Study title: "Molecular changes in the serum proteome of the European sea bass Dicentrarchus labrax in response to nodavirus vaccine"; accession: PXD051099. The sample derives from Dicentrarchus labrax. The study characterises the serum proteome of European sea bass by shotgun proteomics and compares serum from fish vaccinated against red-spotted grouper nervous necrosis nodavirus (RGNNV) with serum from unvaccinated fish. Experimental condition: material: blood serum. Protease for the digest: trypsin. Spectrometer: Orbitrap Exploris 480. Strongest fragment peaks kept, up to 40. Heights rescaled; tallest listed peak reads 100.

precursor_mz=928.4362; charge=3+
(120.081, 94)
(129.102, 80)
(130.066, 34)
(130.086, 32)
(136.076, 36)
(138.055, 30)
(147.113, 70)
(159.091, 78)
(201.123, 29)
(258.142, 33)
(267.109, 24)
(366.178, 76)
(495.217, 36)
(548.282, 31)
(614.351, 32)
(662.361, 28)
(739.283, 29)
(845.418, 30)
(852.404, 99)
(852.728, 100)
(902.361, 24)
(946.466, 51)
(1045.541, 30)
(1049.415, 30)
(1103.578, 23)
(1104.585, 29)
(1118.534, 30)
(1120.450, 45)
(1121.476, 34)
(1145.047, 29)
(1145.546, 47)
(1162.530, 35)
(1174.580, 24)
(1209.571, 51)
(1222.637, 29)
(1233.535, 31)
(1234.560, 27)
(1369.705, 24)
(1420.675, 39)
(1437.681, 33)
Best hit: DLHEEDYFALIQFDDRIDSWQK (confident, 99%)
Modified residues: none | Chemical formula: C126H179N31O41 | Error: -0.3 ppm | Bond coverage: 12 of 21 | Neutral mass: 2782.287 Da | Order not shown by the fragments: D1-L2, E5-D6, Q12-F13, D14-D18, S19-Q21
Marked peaks: 120.081: immonium F | 129.102: y1-H2O | 130.086: y1-NH3 | 136.076: immonium Y | 147.113: y1 | 159.091: immonium W | 201.123: a2 | 258.142: y2-NH3 | 267.109: internal HE | 366.178: b3 | 495.217: b4 | 548.282: y4 | 739.283: b6 | 852.404: y20³⁺ | 902.361: b7 | 1049.415: b8 | 1118.534: b18²⁺ | 1120.450: b9 | 1145.047: y18²⁺ | 1145.546: y18²⁺ isotope | 1162.530: y9 | 1209.571: y19²⁺ | 1233.535: b10 | 1420.675: y11-NH3 | 1437.681: y11
Likely co-fragmented peptide: WLTVHPQNVFFLEEVTC[Carbamidomethyl]AGPEALK (3+, m/z 929.14): 614.351: y6 | 845.418: y8 | 946.466: y9 | 1045.541: y10 | 1174.580: y11 | 1222.637: b10 | 1369.705: b11